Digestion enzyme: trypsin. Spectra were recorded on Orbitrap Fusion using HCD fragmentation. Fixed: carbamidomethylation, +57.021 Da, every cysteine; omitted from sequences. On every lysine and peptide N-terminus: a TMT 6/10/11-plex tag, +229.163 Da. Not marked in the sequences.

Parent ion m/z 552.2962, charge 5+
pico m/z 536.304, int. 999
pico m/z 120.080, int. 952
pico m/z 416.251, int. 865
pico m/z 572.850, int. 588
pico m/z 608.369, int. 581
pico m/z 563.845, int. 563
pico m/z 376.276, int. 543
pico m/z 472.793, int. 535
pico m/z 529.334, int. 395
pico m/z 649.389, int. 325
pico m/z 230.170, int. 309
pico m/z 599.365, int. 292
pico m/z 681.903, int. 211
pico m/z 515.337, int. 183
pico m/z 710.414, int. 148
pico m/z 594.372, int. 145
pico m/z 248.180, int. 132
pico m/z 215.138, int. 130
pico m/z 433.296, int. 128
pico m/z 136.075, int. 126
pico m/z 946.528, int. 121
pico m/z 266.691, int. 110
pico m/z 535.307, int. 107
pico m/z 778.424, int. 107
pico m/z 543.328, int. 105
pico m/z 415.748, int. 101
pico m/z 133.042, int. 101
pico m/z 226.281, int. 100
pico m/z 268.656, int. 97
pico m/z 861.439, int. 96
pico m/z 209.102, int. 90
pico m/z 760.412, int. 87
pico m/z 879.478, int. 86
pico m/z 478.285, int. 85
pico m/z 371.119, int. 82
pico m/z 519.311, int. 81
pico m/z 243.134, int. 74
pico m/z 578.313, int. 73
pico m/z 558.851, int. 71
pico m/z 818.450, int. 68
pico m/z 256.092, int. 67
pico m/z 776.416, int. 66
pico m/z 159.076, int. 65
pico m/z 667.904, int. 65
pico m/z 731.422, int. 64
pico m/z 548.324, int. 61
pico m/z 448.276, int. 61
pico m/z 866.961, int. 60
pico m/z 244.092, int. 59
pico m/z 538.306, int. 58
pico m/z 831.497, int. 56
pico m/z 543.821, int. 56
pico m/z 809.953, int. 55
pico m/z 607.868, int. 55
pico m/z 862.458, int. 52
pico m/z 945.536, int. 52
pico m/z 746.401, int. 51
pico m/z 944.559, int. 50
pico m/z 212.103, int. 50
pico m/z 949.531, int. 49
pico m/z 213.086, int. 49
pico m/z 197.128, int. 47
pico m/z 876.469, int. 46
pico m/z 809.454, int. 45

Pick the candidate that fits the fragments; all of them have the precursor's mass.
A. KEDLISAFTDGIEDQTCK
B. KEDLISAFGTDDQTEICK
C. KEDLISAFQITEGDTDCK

Best fit: B
Matched b and y ion counts: 11 for A, 15 for B and 10 for C.

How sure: confident
Fragment assignments: y1 = 376.276, y2 = 536.304, y2^2 = 268.656, y3 = 649.389, y4 = 778.424, y5 = 879.478, b3 = 831.497, b3^2 = 416.251, b4^2 = 472.793, b5^2 = 529.334, b6^2 = 572.850, b7^2 = 608.369, b8^2 = 681.903, b9^2 = 710.414, b11^2 = 818.450, y5-NH3 = 862.458, b6-H2O^2 = 563.845, b7-H2O^2 = 599.365, b12-H2O^2 = 866.961, int. SA = 159.076, int. EI-CO = 215.138, int. EI = 243.134, int. DQ = 244.092, Imm-F = 120.080, Imm-C(cam) = 133.042, whole tag = 230.170